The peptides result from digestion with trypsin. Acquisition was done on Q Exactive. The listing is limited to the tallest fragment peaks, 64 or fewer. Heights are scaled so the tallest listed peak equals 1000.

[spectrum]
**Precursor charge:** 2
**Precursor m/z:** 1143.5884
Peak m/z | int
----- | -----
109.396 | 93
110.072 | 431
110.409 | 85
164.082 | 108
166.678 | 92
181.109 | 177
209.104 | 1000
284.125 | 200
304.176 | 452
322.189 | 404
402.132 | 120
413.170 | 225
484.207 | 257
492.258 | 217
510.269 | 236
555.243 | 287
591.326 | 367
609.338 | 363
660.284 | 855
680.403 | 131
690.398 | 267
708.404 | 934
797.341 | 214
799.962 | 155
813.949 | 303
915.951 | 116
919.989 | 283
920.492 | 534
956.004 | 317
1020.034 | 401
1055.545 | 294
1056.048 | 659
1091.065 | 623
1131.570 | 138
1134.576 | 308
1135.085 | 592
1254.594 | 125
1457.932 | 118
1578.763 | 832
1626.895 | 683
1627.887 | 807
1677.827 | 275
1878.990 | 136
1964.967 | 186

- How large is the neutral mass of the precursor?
  The neutral mass is 2285.162 Da, from (m/z − 1.00728) × 2.

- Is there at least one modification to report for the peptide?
  No, there is none to report.

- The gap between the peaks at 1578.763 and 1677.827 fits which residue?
  The difference is 99.064, which corresponds to valine (V), residue mass 99.068.

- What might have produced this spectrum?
  1. HAISTVVPARPVNFHPDAEAAS | 99%

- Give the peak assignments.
  660.28  y_7
797.34  y_8
1254.59  y_12
1578.76  y_15
1677.83  y_16
1964.97  y_19
209.10  b_2
322.19  b_3
510.27  b_5
609.34  b_6
708.40  b_7
1626.90  b_15
813.95  b_15^2
919.99  b_17^2
1020.03  b_19^2
1055.55  b_20^2
1091.07  b_21^2
304.18  b_3-H2O
492.26  b_5-H2O
591.33  b_6-H2O
690.40  b_7-H2O
181.11  a_2
1134.58  precursor-H2O^2
1135.09  precursor-NH3^2
284.13  internal-PDA
413.17  internal-PDAE
484.21  internal-PDAEA
555.24  internal-PDAEAA
110.07  immonium H
920.49  b_17^2 M+1
1056.05  b_20^2 M+1
1627.89  b_15 M+1

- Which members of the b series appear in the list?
  b2, b3, b5, b6, b7, b15, b17, b19, b20 and b21.